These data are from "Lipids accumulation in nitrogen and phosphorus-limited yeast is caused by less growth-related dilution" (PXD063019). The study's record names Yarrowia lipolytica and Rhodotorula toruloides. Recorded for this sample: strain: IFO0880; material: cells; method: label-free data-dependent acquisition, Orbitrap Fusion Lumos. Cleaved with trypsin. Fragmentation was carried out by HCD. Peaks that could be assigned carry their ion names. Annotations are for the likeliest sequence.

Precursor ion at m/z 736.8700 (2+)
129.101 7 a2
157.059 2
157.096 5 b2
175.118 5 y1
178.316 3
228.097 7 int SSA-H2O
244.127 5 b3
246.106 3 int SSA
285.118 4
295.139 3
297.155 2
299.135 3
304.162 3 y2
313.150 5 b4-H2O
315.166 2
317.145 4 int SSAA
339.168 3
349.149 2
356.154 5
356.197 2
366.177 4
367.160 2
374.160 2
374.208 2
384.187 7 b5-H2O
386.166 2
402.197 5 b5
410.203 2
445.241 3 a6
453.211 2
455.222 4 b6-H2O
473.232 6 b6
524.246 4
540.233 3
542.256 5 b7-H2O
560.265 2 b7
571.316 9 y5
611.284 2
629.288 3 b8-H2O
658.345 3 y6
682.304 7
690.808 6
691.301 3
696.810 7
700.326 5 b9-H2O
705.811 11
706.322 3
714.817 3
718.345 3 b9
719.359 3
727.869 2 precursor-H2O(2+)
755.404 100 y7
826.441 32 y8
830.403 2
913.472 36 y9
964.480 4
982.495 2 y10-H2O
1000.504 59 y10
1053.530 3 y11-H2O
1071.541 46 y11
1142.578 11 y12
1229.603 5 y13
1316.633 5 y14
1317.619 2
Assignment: GVSSAASSAPSPAVER (99%)
Elemental formula: C60H101N19O24 | Monoisotopic mass: 1471.7267 Da | Precursor mass error: -0.8 ppm | Bond coverage: 12 of 15 | Observed mass: 1471.725 Da